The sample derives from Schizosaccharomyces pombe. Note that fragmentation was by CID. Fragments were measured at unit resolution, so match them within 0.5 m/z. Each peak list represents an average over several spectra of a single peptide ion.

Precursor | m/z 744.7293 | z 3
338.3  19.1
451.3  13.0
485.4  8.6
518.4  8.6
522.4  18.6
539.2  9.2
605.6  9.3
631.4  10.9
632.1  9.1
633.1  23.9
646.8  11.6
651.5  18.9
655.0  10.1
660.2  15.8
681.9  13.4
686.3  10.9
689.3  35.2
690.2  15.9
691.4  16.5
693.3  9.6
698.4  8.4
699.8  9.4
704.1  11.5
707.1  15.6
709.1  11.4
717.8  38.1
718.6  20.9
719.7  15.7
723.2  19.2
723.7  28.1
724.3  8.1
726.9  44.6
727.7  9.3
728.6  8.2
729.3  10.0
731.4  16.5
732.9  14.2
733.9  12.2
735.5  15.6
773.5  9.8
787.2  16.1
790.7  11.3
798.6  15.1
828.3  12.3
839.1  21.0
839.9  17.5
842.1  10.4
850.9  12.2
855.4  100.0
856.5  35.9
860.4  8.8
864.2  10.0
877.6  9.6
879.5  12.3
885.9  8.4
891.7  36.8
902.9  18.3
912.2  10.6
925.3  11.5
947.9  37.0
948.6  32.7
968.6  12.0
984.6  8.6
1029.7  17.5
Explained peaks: y2 338.3, y3 451.3, y4 522.4, y5 651.5, y6 798.6, y7 855.4, y8 968.6, y14(2+) 787.2, y16(2+) 879.5, b12(2+) 633.1, b13(2+) 689.3, b14(2+) 717.8, b17(2+) 891.7, b18(2+) 947.9, b19(2+) 1029.7, y7 isotope 856.5
Possible peptides:
- FTLLGQSLGSM[Oxidation]ILGFEAIYR (near certain)
Modifications: oxidation on M11; Molecular formula: C103H162N24O29S; Calculated mass: 2231.1660 Da; Share of listed intensity explained: 41%; Bonds covered: 10 of 19; From protein: GDP-Man:Man(3)GlcNAc(2)-PP-Dol alpha-1,2-mannosyltransferase (alg11, O74878); Position in protein: 139-158; Organism: Schizosaccharomyces pombe; Residues whose order the peaks leave open: F1-L4, G5-Q6, S7-I12